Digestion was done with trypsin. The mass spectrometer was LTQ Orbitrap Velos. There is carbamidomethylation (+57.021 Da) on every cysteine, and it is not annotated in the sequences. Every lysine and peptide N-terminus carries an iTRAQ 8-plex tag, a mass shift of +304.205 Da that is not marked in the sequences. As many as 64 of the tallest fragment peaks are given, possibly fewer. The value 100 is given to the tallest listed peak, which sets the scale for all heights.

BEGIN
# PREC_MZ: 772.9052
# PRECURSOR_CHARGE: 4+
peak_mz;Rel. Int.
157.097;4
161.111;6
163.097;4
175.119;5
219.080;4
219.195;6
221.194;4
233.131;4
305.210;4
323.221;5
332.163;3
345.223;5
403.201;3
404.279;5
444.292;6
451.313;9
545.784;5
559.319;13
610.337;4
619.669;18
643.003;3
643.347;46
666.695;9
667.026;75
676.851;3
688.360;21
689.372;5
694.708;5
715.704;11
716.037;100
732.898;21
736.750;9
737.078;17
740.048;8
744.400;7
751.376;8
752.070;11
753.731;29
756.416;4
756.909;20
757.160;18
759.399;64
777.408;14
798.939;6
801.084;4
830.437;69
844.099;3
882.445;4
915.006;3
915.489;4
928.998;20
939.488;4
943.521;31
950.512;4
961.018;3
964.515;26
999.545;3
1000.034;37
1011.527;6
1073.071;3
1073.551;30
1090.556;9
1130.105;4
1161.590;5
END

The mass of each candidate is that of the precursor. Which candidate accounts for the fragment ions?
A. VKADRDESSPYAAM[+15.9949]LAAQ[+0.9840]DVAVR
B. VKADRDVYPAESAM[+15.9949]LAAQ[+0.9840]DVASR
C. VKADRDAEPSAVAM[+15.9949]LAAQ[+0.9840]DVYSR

Candidate A: VKADRDESSPYAAM[+15.9949]LAAQ[+0.9840]DVAVR. Matched fragment ions of the b and y series: 27 for A, 2 for B and 3 for C.

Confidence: 99%
Peak labels: 175.119 [y_1], 219.080 [internal AM[+15.9949]], 305.210 [tag ion], 332.163 [internal AM[+15.9949]L], 345.223 [y_3], 403.201 [internal AAM[+15.9949]L], 404.279 [b_1], 444.292 [y_4], 545.784 [y_10++], 559.319 [y_5], 619.669 [b_11+++], 643.347 [b_12+++], 667.026 [b_13+++], 688.360 [y_6], 716.037 [b_14+++], 753.731 [b_15+++], 756.909 [prec-CH4SO++++], 757.160 [prec-CH4SO++++ M+1], 759.399 [y_7], 777.408 [b_16+++], 798.939 [b_9++], 801.084 [b_17+++], 830.437 [y_8], 844.099 [b_18+++], 882.445 [b_19+++], 928.998 [b_11++], 943.521 [y_9], 964.515 [b_12++], 1000.034 [b_13++], 1073.551 [b_14++], 1090.556 [y_10], 1130.105 [b_15++], 1161.590 [y_11]